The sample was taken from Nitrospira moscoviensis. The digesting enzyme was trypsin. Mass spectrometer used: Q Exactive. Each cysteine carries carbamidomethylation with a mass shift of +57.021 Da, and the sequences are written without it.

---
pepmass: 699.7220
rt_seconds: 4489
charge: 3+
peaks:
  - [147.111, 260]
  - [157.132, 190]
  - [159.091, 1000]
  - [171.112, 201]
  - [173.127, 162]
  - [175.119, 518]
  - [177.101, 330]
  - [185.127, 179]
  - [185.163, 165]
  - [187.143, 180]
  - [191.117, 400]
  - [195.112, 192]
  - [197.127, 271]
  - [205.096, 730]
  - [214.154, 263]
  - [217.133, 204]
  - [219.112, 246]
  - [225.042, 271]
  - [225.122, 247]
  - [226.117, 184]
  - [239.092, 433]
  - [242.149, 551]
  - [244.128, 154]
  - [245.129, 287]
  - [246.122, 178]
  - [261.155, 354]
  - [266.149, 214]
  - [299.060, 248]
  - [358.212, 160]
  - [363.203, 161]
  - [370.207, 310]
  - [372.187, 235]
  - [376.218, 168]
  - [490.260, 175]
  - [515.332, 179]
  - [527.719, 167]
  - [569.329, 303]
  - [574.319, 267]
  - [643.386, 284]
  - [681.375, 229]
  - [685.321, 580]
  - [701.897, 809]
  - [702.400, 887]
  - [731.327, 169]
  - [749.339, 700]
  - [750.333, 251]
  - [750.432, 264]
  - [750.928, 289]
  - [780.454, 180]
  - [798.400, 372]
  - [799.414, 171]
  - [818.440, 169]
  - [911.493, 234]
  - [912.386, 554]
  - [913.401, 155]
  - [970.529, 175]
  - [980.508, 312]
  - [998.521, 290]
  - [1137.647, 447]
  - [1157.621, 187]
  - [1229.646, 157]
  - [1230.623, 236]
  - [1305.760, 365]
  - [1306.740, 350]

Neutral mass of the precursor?
Neutral mass: 2096.144 Da; formula: (m/z − 1.00728) × 3.

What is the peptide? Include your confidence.
LQQIDPPPAPFLVQQLHR - 0.99

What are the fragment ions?
175.12 -> y1, 214.15 -> a2, 225.12 -> b2-NH3, 242.15 -> b2, 266.15 -> internal PPA, 358.21 -> internal PFL, 363.20 -> internal PPPA, 370.21 -> b3, 569.33 -> y9^2, 681.38 -> y5, 701.90 -> y12^2, 702.40 -> y12^2 M+1, 750.43 -> y13^2, 750.93 -> y13^2 M+1, 780.45 -> y6, 799.41 -> y14-NH3^2, 1137.65 -> y9
Further peaks fit a co-eluting peptide: GDRVQEILSWYGSDNAGTK (3+), giving 147.11 -> y1, 376.22 -> y4, 490.26 -> y5, 685.32 -> b6, 749.34 -> y8, 911.49 -> b8, 998.52 -> b9